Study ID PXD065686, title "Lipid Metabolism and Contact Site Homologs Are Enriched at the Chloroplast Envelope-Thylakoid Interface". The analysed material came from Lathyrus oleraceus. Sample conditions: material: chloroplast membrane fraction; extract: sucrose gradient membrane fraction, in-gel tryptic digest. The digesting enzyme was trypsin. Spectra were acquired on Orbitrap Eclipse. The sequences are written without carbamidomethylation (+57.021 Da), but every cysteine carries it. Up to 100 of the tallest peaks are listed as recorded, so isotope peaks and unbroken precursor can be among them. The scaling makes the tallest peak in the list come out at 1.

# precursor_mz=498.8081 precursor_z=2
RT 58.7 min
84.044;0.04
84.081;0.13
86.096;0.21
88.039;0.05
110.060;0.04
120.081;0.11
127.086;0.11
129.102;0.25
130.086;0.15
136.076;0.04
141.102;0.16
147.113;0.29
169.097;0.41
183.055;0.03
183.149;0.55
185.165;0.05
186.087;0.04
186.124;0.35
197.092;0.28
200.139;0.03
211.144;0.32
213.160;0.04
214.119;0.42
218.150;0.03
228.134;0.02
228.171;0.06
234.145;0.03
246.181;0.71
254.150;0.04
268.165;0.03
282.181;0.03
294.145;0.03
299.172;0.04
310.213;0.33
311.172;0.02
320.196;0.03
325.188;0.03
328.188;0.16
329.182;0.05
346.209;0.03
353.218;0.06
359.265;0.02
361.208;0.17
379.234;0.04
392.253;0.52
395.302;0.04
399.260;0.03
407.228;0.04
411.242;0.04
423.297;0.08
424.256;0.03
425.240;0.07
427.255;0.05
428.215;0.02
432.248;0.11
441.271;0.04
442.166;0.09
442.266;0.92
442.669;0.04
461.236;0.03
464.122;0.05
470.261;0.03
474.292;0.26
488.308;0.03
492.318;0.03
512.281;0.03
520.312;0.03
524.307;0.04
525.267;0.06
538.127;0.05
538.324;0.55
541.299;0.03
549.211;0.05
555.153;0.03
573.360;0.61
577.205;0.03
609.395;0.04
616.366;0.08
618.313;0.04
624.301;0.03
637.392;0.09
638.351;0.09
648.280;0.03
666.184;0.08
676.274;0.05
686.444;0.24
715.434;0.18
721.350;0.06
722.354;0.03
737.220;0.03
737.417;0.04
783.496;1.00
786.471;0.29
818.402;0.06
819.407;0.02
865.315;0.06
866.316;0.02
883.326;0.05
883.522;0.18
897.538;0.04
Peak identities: immonium K-NH3 = 84.08; immonium L/I = 86.10; immonium D = 88.04; y1-H2O = 129.10; y1-NH3 = 130.09; y1 = 147.11; int. IV-CO = 185.17; a2 = 186.12; b2-NH3 = 197.09; int. IV = 213.16; b2 = 214.12; y2-H2O = 228.17; y2 = 246.18; b3-NH3 = 294.15; int. PIV = 310.21; b3 = 311.17; int. NPI = 325.19; int. VID = 328.19; y3 = 361.21; y7++ = 392.25; b4-NH3 = 407.23; int. PIVI = 423.30; b4 = 424.26; int. VIDV = 427.26; int. IVID = 441.27; y4 = 474.29; int. PIVID = 538.32; y5 = 573.36; int. PIVIDV = 637.39; y6 = 686.44; y7 = 783.50; y8 = 897.54
Peptide: VNPIVIDVK 99%
Modified residues: none | Molecular formula: C46H81N11O13 | Calculated monoisotopic mass: 995.6015 Da | Mass error: +0.1 ppm | Backbone bonds with an ion: 8 of 8 | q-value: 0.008 | Source protein: PROP1-like PPR domain-containing protein (KIW84_074136, A0A9D4ZY80) | Protein positions: 1013-1021 | Protein's organism: Pisum sativum | Residues the ladder does not order: none
Probable co-eluting peptide: IPAVQELVK (2+, m/z 498.81): b2 = 211.14; b3 = 282.18; y3 = 359.27; y4 = 488.31; y5 = 616.37; b6 = 638.35; y6 = 715.43; y7 = 786.47; y8 = 883.52